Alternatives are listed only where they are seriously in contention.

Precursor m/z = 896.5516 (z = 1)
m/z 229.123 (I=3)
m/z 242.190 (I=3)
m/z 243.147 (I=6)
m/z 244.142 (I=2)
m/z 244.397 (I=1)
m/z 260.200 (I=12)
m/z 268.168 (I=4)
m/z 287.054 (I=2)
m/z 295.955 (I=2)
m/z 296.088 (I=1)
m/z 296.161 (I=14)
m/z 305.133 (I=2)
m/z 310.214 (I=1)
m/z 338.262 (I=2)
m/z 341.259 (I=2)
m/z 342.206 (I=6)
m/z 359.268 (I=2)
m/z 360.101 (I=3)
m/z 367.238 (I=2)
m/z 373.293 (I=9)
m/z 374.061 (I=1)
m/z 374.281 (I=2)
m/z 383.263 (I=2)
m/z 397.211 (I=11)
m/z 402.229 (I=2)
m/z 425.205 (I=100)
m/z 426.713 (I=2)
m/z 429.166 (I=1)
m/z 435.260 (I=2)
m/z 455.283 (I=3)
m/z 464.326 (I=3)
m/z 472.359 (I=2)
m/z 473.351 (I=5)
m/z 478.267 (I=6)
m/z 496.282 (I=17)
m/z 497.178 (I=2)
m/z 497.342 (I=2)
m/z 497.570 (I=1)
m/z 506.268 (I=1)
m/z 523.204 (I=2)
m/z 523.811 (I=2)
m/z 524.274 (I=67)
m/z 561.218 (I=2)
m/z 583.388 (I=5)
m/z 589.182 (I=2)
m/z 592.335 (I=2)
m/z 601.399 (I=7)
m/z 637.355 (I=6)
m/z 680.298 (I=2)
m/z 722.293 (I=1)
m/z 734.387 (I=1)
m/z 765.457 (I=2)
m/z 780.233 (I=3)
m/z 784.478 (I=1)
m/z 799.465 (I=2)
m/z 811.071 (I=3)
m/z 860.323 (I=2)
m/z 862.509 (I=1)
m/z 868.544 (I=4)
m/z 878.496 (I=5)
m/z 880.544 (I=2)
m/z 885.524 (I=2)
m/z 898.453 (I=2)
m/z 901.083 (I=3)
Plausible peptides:
1. (pyro)-QALEVLKI, very strong
Mods: cyclisation to pyroglutamate on the N-terminus
Calculated monoisotopic mass: 895.5379 Da
Error: +7.2 ppm
Explained intensity: 73%
Bonds covered: 5 of 7
Observed mass: 895.544 Da
Stretches of unproven order: Q1-L3
Peak assignments:
y2 260.20
y3 373.29
y4 472.36
y5 601.40
b3 296.16
b4 425.21
b5 524.27
b6 637.36
b7 765.46
y2-H2O 242.19
y5-H2O 583.39
b5-H2O 506.27
a3 268.17
a4 397.21
a5 496.28
internal EV 229.12
internal VLK 341.26
internal LEV 342.21
internal LEVL 455.28

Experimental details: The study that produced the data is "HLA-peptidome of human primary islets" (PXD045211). organism=Homo sapiens. Sample conditions: material: pancreatic islets; clinical group: non-diabetic donor; treatment: none (untreated); extract: HLA class I-bound peptides (W6/32 immunoprecipitation). Sample preparation did not include digestion with a protease. Instrument for these spectra: timsTOF SCP.